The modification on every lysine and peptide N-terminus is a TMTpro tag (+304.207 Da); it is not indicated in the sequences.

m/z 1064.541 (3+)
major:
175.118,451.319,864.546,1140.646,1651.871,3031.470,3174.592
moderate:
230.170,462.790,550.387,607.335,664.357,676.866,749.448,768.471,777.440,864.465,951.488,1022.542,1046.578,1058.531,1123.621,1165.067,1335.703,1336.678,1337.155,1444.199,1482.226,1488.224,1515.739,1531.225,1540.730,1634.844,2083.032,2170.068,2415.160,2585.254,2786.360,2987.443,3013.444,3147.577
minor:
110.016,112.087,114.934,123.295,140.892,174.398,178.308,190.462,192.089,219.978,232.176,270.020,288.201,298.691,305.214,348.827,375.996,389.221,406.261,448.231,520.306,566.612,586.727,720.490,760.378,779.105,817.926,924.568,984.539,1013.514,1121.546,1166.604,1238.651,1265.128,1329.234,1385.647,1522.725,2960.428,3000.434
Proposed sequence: TNSGISSASGGSTEPTTPDSERPAQALLR
Probability correct: 99%
PTMs: only the fixed ones
Chemical formula: C125[13C]7H220N38[15N]2O51
Matched intensity: 52%
Cleavages seen: 16 of 28
Measured neutral mass: 3190.601 Da
Explained peaks: y1 at 175.12, y2 at 288.20, y7 at 768.47, y8 at 924.57, y8²⁺ at 462.79, y10 at 1140.65, y12²⁺ at 676.87, y15 at 1651.87, y19²⁺ at 1013.51, y20 at 2083.03, y21 at 2170.07, y24 at 2415.16, y26 at 2585.25, y28 at 2786.36, b1 at 406.26, b2 at 520.31, b3 at 607.34, b4 at 664.36, b5 at 777.44, b6 at 864.47, b8 at 1022.54, b10 at 1166.60, b14 at 1540.73, y10-NH3 at 1123.62, y11-NH3 at 1238.65, y12-NH3 at 1335.70, y15-NH3 at 1634.84, y15-NH3²⁺ at 817.93, b14-H2O at 1522.73, b27-NH3²⁺ at 1444.20, b28-NH3 at 3000.43, a5 at 749.45, prec-H2O³⁺ at 1058.53, imm R-NH3 at 112.09, cleaved tag at 305.21

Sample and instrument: The sample was prepared from Mus musculus. Recorded for this sample: strain: C57BL/6J; genotype: wild type; mixed in run: ages 6, 15, 24 and 30 months. The digestion used trypsin. The peptides were measured on Orbitrap Fusion Lumos.